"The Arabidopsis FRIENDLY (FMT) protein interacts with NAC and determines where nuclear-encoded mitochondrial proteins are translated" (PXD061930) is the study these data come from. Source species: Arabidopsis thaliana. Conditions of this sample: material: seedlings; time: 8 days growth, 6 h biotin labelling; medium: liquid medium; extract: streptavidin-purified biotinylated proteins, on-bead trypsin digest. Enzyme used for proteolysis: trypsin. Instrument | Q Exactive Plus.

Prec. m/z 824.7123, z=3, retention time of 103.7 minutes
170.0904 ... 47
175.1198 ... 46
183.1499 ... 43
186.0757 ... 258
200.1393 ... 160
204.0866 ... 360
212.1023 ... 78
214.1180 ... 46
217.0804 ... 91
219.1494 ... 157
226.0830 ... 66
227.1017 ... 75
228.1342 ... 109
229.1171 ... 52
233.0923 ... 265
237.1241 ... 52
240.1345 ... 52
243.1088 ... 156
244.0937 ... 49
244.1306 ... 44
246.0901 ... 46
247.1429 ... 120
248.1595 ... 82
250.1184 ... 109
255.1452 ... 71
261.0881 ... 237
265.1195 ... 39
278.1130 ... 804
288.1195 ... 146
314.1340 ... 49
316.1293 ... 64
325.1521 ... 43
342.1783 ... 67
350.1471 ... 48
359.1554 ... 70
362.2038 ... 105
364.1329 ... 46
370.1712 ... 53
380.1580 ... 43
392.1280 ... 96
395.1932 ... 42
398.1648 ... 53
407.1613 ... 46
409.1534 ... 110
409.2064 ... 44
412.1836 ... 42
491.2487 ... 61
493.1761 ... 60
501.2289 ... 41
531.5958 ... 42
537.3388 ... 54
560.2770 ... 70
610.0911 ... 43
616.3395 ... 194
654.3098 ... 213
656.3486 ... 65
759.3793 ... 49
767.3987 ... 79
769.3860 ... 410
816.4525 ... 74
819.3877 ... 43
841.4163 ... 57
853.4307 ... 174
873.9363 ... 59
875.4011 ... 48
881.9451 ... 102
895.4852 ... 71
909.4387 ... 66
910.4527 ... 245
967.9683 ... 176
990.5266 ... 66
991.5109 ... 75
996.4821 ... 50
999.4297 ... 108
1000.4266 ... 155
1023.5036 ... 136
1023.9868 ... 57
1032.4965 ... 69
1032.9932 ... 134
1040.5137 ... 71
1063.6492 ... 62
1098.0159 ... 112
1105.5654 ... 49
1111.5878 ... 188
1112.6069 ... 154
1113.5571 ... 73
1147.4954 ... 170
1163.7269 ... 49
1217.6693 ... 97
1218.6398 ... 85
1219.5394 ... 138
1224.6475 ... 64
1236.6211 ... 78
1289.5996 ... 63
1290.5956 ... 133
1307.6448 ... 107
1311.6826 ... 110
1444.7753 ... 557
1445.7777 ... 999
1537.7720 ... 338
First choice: YNMEN[Deamidated]GGPAPESITDKIYENTK
Certainty: 99%
Theoretical neutral mass: 2471.1162 Da
Precursor error: -0.5 ppm
Matched intensity: 36%
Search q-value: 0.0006
Order not shown by the fragments: Y1-N2, P8-A9, P10-E11, I13-D15, T21-K22
Ions assigned:
212.1023  internal GGP
237.1241  y4-H2O++
248.1595  y2+
250.1184  a2+
261.0881  b2-NH3+
278.1130  b2+
314.1340  internal PES
362.2038  y3+
392.1280  b3-NH3+
395.1932  internal PAPE
409.1534  b3+
491.2487  y4+
654.3098  y5+
656.3486  y11++
767.3987  y6+
769.3860  y13++
853.4307  y15++
881.9451  y16++
895.4852  y7+
910.4527  y17++
967.9683  y18++
1023.9868  y19-NH3++
1032.4965  y19++
1032.9932  y19++ isotope
1098.0159  y20++
1224.6475  y10+
1311.6826  y11+
1537.7720  y13+